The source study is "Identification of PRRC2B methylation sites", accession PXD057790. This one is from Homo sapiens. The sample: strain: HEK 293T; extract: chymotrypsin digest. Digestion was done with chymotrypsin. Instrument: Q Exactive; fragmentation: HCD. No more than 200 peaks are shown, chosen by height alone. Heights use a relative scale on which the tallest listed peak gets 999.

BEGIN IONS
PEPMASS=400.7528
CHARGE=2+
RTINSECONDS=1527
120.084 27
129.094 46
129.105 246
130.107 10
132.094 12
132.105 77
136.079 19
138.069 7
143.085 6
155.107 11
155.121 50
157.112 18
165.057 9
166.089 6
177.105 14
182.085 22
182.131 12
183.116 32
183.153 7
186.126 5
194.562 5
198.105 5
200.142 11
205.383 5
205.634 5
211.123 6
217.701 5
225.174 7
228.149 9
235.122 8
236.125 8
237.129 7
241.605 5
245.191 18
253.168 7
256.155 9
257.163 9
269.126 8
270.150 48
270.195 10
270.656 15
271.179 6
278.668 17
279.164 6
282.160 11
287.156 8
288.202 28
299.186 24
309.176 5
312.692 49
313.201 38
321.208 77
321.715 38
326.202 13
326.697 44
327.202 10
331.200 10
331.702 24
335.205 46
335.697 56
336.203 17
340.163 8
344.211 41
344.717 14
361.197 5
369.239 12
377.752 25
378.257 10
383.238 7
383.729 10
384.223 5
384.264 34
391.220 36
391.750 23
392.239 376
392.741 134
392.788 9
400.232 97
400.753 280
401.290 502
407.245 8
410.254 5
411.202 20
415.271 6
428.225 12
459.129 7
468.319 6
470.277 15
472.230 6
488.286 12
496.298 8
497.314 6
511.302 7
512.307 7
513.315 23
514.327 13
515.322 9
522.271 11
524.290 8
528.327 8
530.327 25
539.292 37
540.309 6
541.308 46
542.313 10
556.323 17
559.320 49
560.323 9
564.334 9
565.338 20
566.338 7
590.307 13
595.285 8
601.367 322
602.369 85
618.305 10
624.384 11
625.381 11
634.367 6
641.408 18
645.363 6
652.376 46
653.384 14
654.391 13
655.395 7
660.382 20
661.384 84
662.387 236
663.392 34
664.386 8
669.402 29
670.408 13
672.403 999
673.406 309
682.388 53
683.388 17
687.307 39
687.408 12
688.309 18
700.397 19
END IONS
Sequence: KAARELL
Estimated confidence: very high, 99%
Formula: C35H65N11O10; Monoisotopic mass: 799.4916 Da; Mass error: -0.7 ppm; Explained intensity: 51%; Cleavages seen: 5 of 6; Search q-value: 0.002; Cleavage: one end was not made by the enzyme
Peak assignments: y_6 at 672.40, p-NH3^2+ at 392.24, y_5 at 601.37, y_6 isotope at 673.41, p^2+ at 400.75, p-NH3^2+ isotope at 392.74, y_5 isotope at 602.37, b_5-NH3^2+ at 270.15, b_6-NH3 at 652.38, b_6^2+ at 335.21, b_6-NH3^2+ at 326.70, b_5-NH3 at 539.29, b_2-NH3 at 183.12, b_6 at 669.40, y_4 at 530.33, p-H2O^2+ at 391.75, y_2 at 245.19, a_6 at 641.41, b_5 at 556.32, b_5^2+ at 278.67, b_6-NH3 isotope at 653.38, b_6 isotope at 670.41, b_6-H2O^2+ at 326.20, b_2-H2O at 182.13, internal AARE at 428.23, b_2 at 200.14, b_6-NH3^2+ isotope at 327.20, a_5 at 528.33, b_3-H2O at 253.17, b_3 at 271.18, b_4-NH3 at 410.25